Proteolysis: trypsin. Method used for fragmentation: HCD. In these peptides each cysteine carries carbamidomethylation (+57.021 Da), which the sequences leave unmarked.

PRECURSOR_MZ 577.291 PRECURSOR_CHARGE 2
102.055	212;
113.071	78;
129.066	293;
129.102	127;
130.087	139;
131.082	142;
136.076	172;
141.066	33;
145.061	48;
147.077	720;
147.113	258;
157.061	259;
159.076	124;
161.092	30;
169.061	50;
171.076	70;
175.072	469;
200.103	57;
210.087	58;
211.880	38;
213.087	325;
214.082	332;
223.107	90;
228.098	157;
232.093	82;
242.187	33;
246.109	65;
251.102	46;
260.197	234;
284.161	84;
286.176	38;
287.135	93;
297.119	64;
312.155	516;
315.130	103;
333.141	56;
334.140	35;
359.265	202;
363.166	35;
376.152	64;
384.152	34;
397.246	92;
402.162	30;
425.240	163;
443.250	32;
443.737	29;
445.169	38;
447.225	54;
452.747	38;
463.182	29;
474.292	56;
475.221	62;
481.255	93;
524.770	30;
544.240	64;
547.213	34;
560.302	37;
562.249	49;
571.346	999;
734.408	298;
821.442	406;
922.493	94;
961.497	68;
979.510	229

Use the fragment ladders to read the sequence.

Precursor m/z = 577.291, charge = 2+, neutral mass = 1152.567 Da.

y series, reading in from the C-terminus, initial value water plus a proton (19.018):
y1 147.113: +128.095 = K
y2 260.197: +113.084 = L/I
y3 359.265: +99.068 = V
y4 474.292: +115.027 = D
y5 571.346: +97.054 = P
y6 734.408: +163.062 = Y
y7 821.442: +87.034 = S
y8 922.493: +101.051 = T
y9 979.510: +57.017 = G
Going from the last y ion to the whole peptide (MH+): 174.06 = a gap consistent with S + S

b series (read from the N-terminus; start 1.007, a proton):
b2 175.072: +174.065 = a gap consistent with S + S
b3 232.093: +57.021 = G
b4 333.141: +101.048 = T

That gives (174.065 Da)GTSYPDVLK; these steps do not settle the rest. L = Leu or Ile.

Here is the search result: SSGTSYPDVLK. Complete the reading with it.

- SS: calculated 174.064, observed 174.065
Calculated mass 1152.566 Da; observed 1152.567 Da.

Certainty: 0.99
Ions assigned:
y1-H2O: 129.102
y1-NH3: 130.087
internal GT-CO: 131.082
Imm-Y: 136.076
internal GT-H2O: 141.066
internal SG: 145.061
a2: 147.077
y1: 147.113
b2-H2O: 157.061
internal GT: 159.076
b2: 175.072
internal PD: 213.087
b3-H2O: 214.082
internal SY-CO: 223.107
internal SGT-H2O: 228.098
b3: 232.093
y2-H2O: 242.187
internal SGT: 246.109
internal SY: 251.102
y2: 260.197
y5^2: 286.176
internal PDV: 312.155
b4-H2O: 315.130
b4: 333.141
y3: 359.265
internal YPD: 376.152
b5-H2O: 402.162
internal PDVL: 425.240
y8-H2O^2: 452.747
internal SYPD: 463.182
y4: 474.292
internal YPDV: 475.221
y9-H2O^2: 481.255
y10-H2O^2: 524.770
y5: 571.346
y6: 734.408
y7: 821.442
y8: 922.493
y9-H2O: 961.497
y9: 979.510